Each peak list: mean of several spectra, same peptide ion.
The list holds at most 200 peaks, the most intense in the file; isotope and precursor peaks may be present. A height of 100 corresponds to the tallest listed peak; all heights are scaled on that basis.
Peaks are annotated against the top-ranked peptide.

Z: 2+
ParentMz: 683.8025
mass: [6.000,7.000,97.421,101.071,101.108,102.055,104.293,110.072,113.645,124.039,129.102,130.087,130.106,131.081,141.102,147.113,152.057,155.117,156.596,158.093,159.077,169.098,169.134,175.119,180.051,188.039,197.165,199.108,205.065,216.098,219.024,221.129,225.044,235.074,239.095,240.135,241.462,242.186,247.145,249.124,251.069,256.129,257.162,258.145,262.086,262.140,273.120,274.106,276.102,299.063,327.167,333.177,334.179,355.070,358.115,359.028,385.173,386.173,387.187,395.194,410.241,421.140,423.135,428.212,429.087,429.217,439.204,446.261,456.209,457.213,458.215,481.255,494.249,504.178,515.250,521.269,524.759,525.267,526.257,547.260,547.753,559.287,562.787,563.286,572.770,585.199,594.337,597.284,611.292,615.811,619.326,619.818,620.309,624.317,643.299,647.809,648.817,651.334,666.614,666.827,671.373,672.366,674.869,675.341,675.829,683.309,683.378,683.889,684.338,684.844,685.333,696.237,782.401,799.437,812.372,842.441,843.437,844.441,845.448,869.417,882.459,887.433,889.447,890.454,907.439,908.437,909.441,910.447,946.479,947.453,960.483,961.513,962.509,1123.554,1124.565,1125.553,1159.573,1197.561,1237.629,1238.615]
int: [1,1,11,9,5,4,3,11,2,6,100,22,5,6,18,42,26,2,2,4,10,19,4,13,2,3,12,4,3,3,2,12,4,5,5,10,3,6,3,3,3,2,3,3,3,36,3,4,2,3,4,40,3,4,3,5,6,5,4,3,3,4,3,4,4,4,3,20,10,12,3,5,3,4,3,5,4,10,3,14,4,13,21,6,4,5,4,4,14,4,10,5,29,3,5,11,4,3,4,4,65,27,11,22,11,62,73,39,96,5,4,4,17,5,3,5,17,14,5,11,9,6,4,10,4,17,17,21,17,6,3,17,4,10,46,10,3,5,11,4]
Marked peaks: 147.11 (y1) | 262.14 (y2) | 333.18 (y3) | 446.26 (y4) | 671.37 (y6) | 799.44 (y7) | 946.48 (y8) | 547.26 (y9 2+) | 159.08 (b2) | 274.11 (b3) | 421.14 (b4) | 696.24 (b6) | 129.10 (y1-H2O) | 130.09 (y1-NH3) | 782.40 (y7-NH3) | 882.46 (y8-CH4SO) | 515.25 (y9-CH4SO 2+) | 504.18 (b5-CH4SO) | 131.08 (a2) | 410.24 (PQLA internal) | 423.14 (M[Oxidation]M[Oxidation]Q internal) | 428.21 (QLAD internal) | 525.27 (PQLAD internal) | 101.07 (imm(Q)) | 101.11 (imm(K)) | 130.11 (y1-H2O 13C) | 334.18 (y3 13C) | 547.75 (y9 2+ 13C) | 672.37 (y6 13C)
Proposed peptide: TGN[Deamidated]M[Oxidation]M[Oxidation]QPQLADK (prob. 99%)
Formula: C54H91N15O22S2; Theoretical neutral mass: 1365.5905 Da; Matched intensity: 32%; Bonds covered: 9 of 11; Protein match: Valine--tRNA ligase (valS, P07118); Taxon: Escherichia coli; Order not shown by the fragments: T1-G2, P7-Q8

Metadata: Taxon: Escherichia coli. Which fragmentation method? HCD.